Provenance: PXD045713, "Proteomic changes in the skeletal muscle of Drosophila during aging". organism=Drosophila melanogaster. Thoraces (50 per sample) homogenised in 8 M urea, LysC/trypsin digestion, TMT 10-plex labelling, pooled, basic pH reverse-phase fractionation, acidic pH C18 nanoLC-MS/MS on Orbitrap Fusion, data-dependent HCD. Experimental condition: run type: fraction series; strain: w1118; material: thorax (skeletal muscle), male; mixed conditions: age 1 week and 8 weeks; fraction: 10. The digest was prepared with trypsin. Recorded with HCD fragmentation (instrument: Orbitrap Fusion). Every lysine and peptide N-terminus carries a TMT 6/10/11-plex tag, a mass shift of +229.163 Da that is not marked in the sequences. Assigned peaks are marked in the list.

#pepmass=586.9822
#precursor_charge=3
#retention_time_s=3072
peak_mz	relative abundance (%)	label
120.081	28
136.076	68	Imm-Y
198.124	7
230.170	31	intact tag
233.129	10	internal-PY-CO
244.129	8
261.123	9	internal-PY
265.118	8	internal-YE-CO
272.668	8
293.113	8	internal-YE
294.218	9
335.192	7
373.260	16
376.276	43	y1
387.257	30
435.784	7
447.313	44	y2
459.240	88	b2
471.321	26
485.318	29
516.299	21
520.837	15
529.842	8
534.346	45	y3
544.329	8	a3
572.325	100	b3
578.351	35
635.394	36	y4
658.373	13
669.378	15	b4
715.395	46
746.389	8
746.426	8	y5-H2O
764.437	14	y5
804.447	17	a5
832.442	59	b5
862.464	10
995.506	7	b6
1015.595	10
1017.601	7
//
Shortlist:
1. NDIPYYETSAK (0.99)
Elemental formula: C74[13C]8H125N15[15N]2O25
Intensity explained: 64%
Backbone bonds with an ion: 9 of 10
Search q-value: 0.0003
Taxon: Drosophila melanogaster
Precursor neutral mass: 1757.925 Da